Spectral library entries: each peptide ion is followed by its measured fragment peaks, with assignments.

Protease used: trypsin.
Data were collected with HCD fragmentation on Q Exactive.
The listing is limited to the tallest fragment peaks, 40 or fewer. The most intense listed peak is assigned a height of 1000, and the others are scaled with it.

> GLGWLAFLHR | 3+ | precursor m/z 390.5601
149.023:1000; 143.118:786 a_2; 86.097:755 imm. L/I
244.108:424 int(GW); 643.367:378 y_5; 756.450:264 y_6
167.034:253; 216.113:229 int(GW-CO); 572.330:204 y_4
175.119:181 y_1; 120.081:148 imm. F; 132.081:137
171.113:133 b_2; 425.261:102 y_3; 96.777:91
312.177:90 y_2; 187.087:85; 357.193:78 int(LGW)
159.092:66 imm. W; 130.065:44; 85.040:42
201.123:40; 286.668:39 y_4++; 110.072:33 imm. H
373.188:33; 96.770:32; 272.176:32
378.729:30 y_6++; 157.134:29 int(LA-CO); 218.788:29
84.045:28; 84.082:20; 295.151:19 y_2-NH3
101.072:19; 86.092:18; 185.128:18 int(LA)
261.160:18 int(FL); 136.076:18; 756.321:16
372.195:16
Reliability: 99%

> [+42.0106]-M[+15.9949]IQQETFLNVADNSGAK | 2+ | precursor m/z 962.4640
872.930:1000; 909.456:333; 875.420:296 y_9
252.134:265; 988.507:243 y_10; 1744.852:238
662.311:237 y_7; 1493.724:209 y_14; 864.417:181
325.187:177; 1236.625:177 y_12; 1135.575:165 y_11
1365.665:125 y_13; 900.944:118; 476.247:115 y_5
761.380:103 y_8; 509.235:95; 591.274:95 y_6
816.384:85; 1476.701:82 y_14-NH3; 380.193:72
610.283:71; 214.155:70; 735.370:70
739.342:61; 863.926:61; 1083.547:60
757.353:59; 362.204:57 y_4; 870.437:57
436.220:51; 795.364:50; 892.427:49
565.263:49; 275.172:48 y_3; 900.455:47
802.882:45 y_15-NH3++; 1262.669:43; 984.477:39
297.192:39
Reliability: 99%

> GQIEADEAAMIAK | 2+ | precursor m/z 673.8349
186.088:1000 b_2; 1048.498:346 y_10; 919.456:312 y_9
169.061:274 b_2-NH3; 243.134:228 int(IE); 1161.580:222 y_11
215.139:208 int(IE-CO); 129.102:189 y_1-H2O; 848.419:162 y_8
175.119:143; 299.171:126 b_3; 101.072:123 imm. Q
129.066:114; 218.150:111 y_2; 254.150:105
120.081:96; 975.460:91; 353.218:90
173.129:88; 796.402:88; 157.134:86
242.150:85 int(QI); 733.390:83 y_7; 136.076:81
543.257:79; 453.292:75; 147.113:74 y_1
462.276:72 y_4; 795.400:71; 664.840:70
604.352:69 y_6; 331.234:68 y_3; 197.129:67
649.337:66; 110.072:63; 648.332:63
533.313:62 y_5; 201.124:61 y_2-NH3; 371.191:60 int(QIE)
141.066:60
Reliability: 99%